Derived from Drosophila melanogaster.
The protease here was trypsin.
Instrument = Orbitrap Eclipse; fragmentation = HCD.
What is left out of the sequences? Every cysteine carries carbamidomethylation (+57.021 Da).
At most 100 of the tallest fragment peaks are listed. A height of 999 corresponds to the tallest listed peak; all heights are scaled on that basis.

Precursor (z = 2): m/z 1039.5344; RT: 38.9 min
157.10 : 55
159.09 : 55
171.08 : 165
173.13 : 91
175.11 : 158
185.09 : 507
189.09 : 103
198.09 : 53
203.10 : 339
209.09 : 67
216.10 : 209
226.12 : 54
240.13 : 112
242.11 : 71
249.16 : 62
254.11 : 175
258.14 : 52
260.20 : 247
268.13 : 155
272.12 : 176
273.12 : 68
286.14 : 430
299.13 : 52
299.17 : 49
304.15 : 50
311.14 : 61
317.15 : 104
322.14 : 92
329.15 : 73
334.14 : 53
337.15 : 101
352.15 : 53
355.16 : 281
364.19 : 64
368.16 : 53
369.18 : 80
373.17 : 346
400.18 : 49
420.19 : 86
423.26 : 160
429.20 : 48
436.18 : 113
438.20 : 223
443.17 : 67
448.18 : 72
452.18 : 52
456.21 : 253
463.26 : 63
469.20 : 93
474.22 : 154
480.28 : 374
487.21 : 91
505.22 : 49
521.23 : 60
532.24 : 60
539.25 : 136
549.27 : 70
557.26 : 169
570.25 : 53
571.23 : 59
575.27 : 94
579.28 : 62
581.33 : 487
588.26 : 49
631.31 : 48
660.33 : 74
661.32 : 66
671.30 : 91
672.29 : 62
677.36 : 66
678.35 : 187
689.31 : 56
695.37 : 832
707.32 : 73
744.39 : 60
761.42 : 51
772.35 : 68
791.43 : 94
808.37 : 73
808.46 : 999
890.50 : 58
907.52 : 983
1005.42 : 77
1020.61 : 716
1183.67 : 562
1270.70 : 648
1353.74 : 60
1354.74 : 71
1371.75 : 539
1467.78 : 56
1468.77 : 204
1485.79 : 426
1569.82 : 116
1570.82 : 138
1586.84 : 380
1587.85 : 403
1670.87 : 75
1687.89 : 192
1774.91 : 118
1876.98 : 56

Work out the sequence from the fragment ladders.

Precursor m/z 1039.5344, charge 2+, neutral mass 2077.054 Da.

y ladder from the C-terminus, baseline water + proton = 19.018:
y2 260.20: +241.18 = a gap consistent with K + L/I
y3 423.26: +163.06 = Y
y4 480.28: +57.02 = G
y5 581.33: +101.05 = T
y6 695.37: +114.04 = N
y7 808.46: +113.09 = L/I
y8 907.52: +99.06 = V
y9 1020.61: +113.09 = L/I
y10 1183.67: +163.06 = Y
y11 1270.70: +87.03 = S
y12 1371.75: +101.05 = T
y13 1485.79: +114.04 = N
y14 1586.84: +101.05 = T
y15 1687.89: +101.05 = T
y16 1774.91: +87.02 = S
From the last y ion up to MH+: 303.15 = a gap consistent with F + R, or M(+15.99) + R

Reading the b ions from the N-terminus, with a proton (1.007) as the start:
b2 203.10: +202.09 = a gap consistent with A + M, or T + T
b3 304.15: +101.05 = T
b? 707.32: +403.17 = a stretch that the mass alone does not identify
b? 808.37: +101.05 = T

Together the steps give [202.09 Da]TSTTNTSYLVLNTGY[241.18 Da], with each open stretch written as its mass. L = Leu or Ile.

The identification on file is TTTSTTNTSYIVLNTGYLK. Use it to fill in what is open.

The gap of 202.09 is TT, calculated 202.095.
The gap of 241.18 is LK, calculated 241.179.
Peptide mass: 2077.058 Da (calculated).

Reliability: 0.99
Labelled peaks: 260.20 -> y2, 423.26 -> y3, 480.28 -> y4, 581.33 -> y5, 695.37 -> y6, 808.46 -> y7, 907.52 -> y8, 1020.61 -> y9, 1183.67 -> y10, 1270.70 -> y11, 1371.75 -> y12, 1485.79 -> y13, 1586.84 -> y14, 1687.89 -> y15, 1774.91 -> y16, 203.10 -> b2, 304.15 -> b3, 707.32 -> b7, 808.37 -> b8, 463.26 -> y4-NH3, 677.36 -> y6-H2O, 678.35 -> y6-NH3, 791.43 -> y7-NH3, 890.50 -> y8-NH3, 1353.74 -> y12-H2O, 1467.78 -> y13-H2O, 1468.77 -> y13-NH3, 1569.82 -> y14-NH3, 1670.87 -> y15-NH3, 185.09 -> b2-H2O, 286.14 -> b3-H2O, 373.17 -> b4-H2O, 474.22 -> b5-H2O, 575.27 -> b6-H2O, 689.31 -> b7-H2O, 175.11 -> a2, 171.08 -> int(TS-H2O), 189.09 -> int(TS), 198.09 -> int(TN-H2O), 216.10 -> int(TN), 273.12 -> int(NTG), 299.13 -> int(TTN-H2O), 317.15 -> int(TTN), 322.14 -> int(TGY), 334.14 -> int(TSY-H2O), 352.15 -> int(TSY), 364.19 -> int(SYI), 436.18 -> int(NTGY), 1354.74 -> y12-H2O iso1, 1570.82 -> y14-NH3 iso1, 1587.85 -> y14 iso1